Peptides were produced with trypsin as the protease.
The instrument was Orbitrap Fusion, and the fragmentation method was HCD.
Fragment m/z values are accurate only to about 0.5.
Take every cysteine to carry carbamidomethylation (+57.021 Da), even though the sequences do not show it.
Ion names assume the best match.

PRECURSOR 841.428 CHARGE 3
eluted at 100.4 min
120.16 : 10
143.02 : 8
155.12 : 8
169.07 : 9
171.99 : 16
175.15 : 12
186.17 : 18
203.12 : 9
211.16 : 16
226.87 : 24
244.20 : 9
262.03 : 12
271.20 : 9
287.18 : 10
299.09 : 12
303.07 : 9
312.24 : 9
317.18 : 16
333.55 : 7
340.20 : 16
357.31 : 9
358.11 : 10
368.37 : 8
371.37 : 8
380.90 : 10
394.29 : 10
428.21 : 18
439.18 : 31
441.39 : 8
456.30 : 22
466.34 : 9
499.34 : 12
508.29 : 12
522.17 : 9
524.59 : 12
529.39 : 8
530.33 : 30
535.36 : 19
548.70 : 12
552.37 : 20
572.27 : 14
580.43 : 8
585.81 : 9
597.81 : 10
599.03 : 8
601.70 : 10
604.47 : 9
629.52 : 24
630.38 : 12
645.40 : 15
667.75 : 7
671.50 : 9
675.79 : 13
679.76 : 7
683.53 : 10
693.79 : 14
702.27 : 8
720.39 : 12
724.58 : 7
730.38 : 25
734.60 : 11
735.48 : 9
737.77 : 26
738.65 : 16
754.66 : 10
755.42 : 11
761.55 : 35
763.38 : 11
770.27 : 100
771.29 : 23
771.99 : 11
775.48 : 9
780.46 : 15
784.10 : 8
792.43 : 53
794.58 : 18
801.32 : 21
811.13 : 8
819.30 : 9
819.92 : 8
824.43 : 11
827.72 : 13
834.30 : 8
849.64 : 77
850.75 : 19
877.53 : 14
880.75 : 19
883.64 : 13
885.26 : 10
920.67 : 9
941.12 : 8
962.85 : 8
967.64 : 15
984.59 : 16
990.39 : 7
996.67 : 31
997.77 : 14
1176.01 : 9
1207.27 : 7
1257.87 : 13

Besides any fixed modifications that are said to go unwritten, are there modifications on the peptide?
Yes, oxidation on M15.

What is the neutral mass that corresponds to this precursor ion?
Mass (neutral) 2521.262 Da, computed as (m/z − 1.00728) × 3.

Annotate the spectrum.
120.16 = imm. F, 155.12 = b2-NH3, 175.15 = y1, 340.20 = b4-NH3, 357.31 = b4, 439.18 = b5-NH3, 456.30 = b5, 530.33 = y4, 552.37 = b6-NH3, 597.81 = b12^2, 629.52 = y5, 630.38 = y5+i, 683.53 = b7, 770.27 = y13^2, 775.48 = y6-NH3, 792.43 = y6, 849.64 = y7, 850.75 = y7+i, 885.26 = y15^2, 920.67 = y16^2, 984.59 = b10, 996.67 = y8, 997.77 = y8+i, 1257.87 = y10

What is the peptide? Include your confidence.
GNANVINAMVPLANM(ox)FGYVNQLR
Est. probability: 0.99

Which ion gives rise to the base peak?
m/z 770.27 is assigned as y13^2, that is, the last 13 residues (PLANMFGYVNQLR), charge 2+.

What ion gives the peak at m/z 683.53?
What appears at m/z 683.53 is b7, namely the first 7 residues (GNANVIN), charge 1+.

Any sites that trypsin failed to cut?
Zero.

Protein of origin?
Elongation factor G (fusA, A9W4P8), residues 637 to 659.